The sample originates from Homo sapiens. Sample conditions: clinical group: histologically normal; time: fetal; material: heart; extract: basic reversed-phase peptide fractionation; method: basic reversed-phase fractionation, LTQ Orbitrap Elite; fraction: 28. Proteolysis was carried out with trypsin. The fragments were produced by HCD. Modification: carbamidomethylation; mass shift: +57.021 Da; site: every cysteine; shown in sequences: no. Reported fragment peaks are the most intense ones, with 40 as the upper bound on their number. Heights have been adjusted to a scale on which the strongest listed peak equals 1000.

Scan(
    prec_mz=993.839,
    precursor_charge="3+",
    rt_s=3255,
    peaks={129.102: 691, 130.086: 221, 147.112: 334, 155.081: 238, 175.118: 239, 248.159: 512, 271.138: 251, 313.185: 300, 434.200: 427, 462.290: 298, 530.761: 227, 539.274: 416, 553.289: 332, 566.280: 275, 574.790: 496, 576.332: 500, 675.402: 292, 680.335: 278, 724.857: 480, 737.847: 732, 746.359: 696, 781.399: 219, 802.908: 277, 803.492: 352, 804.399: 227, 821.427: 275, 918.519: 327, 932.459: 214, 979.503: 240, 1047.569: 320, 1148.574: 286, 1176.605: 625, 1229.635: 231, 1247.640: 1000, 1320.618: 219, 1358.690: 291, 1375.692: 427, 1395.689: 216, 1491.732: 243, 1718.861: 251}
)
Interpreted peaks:
* 147.112 = y1
* 248.159 = y2
* 462.290 = y4
* 576.332 = y5
* 675.402 = y6
* 803.492 = y7
* 918.519 = y8
* 1047.569 = y9
* 1176.605 = y10
* 1247.640 = y11
* 1375.692 = y12
* 821.427 = b7
* 539.274 = b9^2+
* 1148.574 = b10
* 574.790 = b10^2+
* 1491.732 = b13
* 746.359 = b13^2+
* 802.908 = b14^2+
* 129.102 = y1-H2O
* 130.086 = y1-NH3
* 1229.635 = y11-H2O
* 1395.689 = y25-H2O^2+
* 804.399 = b7-NH3
* 932.459 = b8-NH3
* 530.761 = b9-NH3^2+
* 566.280 = b10-NH3^2+
* 1358.690 = b12-H2O
* 680.335 = b12-NH3^2+
* 737.847 = b13-NH3^2+
* 313.185 = ALQ internal
Plausible peptides:
- [Carbamyl]-KALQEAHQQALDDLQAEEDKVNTLTK [99%]
Modified residues: carbamylation on the N-terminus
Molecular formula: C125H207N37O47
Share of listed intensity explained: 80%
Bonds covered: 15 of 25
Neutral mass: 2978.495 Da
Order not fixed by the main ion series: K1-H7, L11-D13, T23-L24